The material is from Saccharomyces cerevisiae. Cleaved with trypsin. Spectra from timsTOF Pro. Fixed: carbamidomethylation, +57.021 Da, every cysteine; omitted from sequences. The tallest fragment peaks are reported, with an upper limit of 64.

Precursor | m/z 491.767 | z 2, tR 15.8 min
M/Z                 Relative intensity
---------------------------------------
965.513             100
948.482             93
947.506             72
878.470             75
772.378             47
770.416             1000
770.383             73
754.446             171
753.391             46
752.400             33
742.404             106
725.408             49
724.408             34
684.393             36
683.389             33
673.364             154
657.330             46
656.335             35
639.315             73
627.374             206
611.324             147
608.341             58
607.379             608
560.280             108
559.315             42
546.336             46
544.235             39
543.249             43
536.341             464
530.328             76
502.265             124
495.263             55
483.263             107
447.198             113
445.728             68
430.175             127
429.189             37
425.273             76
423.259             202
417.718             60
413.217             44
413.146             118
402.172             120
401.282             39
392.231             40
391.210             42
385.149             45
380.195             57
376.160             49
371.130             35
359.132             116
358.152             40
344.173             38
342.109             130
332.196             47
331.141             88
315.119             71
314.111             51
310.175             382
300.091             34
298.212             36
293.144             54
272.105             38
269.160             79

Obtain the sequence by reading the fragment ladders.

With a charge of 2+, the precursor at m/z 491.767 amounts to 981.519 Da as a neutral molecule.

The y ions, taken from the C-terminus, build up from water plus a proton (19.018):
y2 310.175: +291.157 = tentatively K + Y, order unknown
y3 423.259: +113.084 = L/I
y4 536.341: +113.082 = L/I
y5 607.379: +71.038 = A
y6 754.446: +147.067 = F
Gap from the last y ion to MH+: 228.08 = tentatively M + P, or N + N, order unknown

The b ladder begins at 1.007 (a proton) and is read from the N-terminus:
b 376.160: +375.153 = a gap that this step does not resolve
b 447.198: +71.038 = A
b 560.280: +113.082 = L/I
b 673.364: +113.084 = L/I
Last b ion to MH+ minus water: 291.15 = tentatively K + Y, order unknown

Together the steps give [228.08]FALL[291.157], with each open stretch written as its mass. Read L as L or I.

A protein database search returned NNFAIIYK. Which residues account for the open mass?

- NN: calculated 228.086, observed 228.08
- YK: calculated 291.158, observed 291.157
Total: 981.528 Da calculated, 981.519 Da from the precursor.

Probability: 0.90
Explained peaks:
298.212: int. AII
310.175: y2
332.196: int. FAI
358.152: b3-H2O
359.132: b3-NH3
376.160: b3
423.259: y3
429.189: b4-H2O
430.175: b4-NH3
447.198: b4
536.341: y4
543.249: b5-NH3
560.280: b5
607.379: y5
656.335: b6-NH3
673.364: b6
754.446: y6